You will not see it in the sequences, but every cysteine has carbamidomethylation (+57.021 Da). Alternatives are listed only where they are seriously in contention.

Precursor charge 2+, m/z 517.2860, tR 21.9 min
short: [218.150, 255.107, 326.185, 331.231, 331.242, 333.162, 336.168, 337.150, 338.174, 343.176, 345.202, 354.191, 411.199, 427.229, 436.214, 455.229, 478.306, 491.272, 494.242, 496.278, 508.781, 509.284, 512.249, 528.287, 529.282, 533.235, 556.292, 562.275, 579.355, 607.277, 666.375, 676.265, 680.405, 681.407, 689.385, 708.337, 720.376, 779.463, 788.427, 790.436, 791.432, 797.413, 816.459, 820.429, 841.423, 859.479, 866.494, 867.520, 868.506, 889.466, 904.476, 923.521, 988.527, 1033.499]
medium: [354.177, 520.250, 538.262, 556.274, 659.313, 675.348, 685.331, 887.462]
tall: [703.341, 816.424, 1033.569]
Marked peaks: no assignments
Putative peptide: none found

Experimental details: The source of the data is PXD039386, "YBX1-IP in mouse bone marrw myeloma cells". The sample was taken from Mus musculus. Experimental condition: material: bone marrow myeloma cells; treatment: immunoprecipitation with anti-YBX1 antibody; extract: YBX1 immunoprecipitate, in-gel trypsin digest. enzyme=trypsin. Instrument = Q Exactive HF; fragmentation = CID.